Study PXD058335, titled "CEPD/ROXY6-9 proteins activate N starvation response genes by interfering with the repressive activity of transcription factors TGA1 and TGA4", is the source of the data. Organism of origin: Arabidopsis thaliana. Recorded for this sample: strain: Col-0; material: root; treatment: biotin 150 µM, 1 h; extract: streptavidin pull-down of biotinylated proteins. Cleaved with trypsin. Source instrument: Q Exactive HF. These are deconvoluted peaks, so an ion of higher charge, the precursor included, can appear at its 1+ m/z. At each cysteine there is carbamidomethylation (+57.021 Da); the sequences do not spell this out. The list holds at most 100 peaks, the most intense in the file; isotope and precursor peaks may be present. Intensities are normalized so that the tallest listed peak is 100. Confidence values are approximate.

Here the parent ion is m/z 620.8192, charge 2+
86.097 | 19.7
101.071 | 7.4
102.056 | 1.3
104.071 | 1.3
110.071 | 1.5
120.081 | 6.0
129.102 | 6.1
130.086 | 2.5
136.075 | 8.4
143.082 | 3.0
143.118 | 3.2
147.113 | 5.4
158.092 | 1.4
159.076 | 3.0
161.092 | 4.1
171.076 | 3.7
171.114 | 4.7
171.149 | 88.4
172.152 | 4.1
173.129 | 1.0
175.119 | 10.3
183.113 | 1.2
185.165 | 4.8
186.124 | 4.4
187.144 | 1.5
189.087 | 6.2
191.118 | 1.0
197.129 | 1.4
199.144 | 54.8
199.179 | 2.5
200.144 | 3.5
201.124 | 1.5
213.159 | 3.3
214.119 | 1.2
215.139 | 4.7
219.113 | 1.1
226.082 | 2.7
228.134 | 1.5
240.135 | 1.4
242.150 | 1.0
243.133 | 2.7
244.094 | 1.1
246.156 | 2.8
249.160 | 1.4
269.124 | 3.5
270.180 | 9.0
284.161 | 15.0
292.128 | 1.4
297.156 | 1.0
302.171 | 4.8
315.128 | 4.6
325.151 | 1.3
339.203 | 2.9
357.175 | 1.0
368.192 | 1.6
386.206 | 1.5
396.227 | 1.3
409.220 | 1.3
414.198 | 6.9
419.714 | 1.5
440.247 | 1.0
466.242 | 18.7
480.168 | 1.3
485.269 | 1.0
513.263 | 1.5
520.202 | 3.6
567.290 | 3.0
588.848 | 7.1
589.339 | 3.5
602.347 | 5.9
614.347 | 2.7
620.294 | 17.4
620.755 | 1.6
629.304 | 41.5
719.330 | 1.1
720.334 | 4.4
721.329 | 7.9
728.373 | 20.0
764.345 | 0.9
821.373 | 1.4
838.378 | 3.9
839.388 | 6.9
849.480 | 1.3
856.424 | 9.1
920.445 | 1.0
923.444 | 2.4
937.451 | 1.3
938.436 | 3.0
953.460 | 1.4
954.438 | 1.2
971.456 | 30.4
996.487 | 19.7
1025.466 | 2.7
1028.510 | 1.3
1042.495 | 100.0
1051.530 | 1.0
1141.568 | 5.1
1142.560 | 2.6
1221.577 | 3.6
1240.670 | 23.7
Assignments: 175.12 [y1], 246.16 [y2], 409.22 [y3], 466.24 [y4], 629.30 [y5], 728.37 [y6], 856.42 [y7], 971.46 [y8], 1042.50 [y9], 1141.57 [y10], 199.14 [b2], 270.18 [b3], 513.26 [b5], 158.09 [y1-NH3], 954.44 [y8-NH3], 1025.47 [y9-NH3], 171.15 [a2], 485.27 [a5], 143.12 [int VA-CO], 171.11 [int VA], 226.08 [int S(fo)Q-H2O], 228.13 [int QV], 244.09 [int S(fo)Q], 292.13 [int GYA], 315.13 [int AS(fo)Q], 414.20 [int VAS(fo)Q], 101.07 [immonium Q], 136.08 [immonium Y], 172.15 [a2 13C]
Best match: VVAS(fo)QVYGYAR, probability 90%
Mods: formylation on S4
Elemental formula: C56H85N15O17
Calculated monoisotopic mass: 1239.6248 Da
Error: -0.8 ppm
Bond coverage: 10 of 10
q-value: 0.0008
Precursor neutral mass: 1239.624 Da
Residues the ladder does not order: none